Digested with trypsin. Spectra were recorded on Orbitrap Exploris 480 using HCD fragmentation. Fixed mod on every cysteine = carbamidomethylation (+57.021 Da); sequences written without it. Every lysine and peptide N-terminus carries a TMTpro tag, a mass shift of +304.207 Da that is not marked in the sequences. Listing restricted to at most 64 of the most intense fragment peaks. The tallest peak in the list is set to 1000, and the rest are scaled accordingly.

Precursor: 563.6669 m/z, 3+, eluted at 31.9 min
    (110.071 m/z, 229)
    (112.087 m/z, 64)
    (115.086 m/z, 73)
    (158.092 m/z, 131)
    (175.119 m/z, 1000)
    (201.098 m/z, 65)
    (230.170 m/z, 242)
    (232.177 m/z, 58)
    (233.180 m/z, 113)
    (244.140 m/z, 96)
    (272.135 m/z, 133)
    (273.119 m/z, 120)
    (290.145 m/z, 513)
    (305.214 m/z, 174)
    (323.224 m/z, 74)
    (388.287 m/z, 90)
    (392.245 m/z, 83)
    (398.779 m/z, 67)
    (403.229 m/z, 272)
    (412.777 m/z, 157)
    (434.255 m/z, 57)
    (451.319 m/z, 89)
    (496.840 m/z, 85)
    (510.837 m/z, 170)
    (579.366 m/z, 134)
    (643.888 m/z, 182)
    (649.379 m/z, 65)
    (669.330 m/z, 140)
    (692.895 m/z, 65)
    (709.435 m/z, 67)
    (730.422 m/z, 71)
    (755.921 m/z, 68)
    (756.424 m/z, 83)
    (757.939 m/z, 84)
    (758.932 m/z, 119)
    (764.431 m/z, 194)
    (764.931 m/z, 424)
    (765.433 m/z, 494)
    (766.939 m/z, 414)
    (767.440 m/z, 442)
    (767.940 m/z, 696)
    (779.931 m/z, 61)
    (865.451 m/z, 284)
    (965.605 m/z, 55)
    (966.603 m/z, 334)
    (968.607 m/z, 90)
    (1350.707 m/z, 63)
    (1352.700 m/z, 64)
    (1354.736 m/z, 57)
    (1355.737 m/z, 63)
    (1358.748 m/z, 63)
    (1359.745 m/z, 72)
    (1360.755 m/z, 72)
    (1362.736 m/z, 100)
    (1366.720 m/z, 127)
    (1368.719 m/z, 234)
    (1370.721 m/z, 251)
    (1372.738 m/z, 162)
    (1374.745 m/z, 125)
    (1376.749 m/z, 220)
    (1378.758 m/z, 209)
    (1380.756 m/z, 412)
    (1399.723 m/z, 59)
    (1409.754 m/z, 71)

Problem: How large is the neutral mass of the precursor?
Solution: Mass (neutral) 1687.979 Da, computed as (m/z − 1.00728) × 3.

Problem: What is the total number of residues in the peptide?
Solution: The peptide is 9 residues long.

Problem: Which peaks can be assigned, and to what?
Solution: 175.12 is y1, 290.15 is y2, 403.23 is y3, 669.33 is y5, 865.45 is y7, 649.38 is y8++, 392.25 is b1, 412.78 is b2++, 510.84 is b4++, 579.37 is b5++, 643.89 is b6++, 757.94 is b8++, 158.09 is y1-NH3, 272.14 is y2-H2O, 273.12 is y2-NH3, 110.07 is Imm-H, 112.09 is Imm-R-NH3, 305.21 is cleaved tag

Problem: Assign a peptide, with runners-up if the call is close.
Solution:
1. SKPVHELN[+0.9840]R (99%)

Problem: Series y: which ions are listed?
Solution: y1, y2, y3, y5, y7 and y8.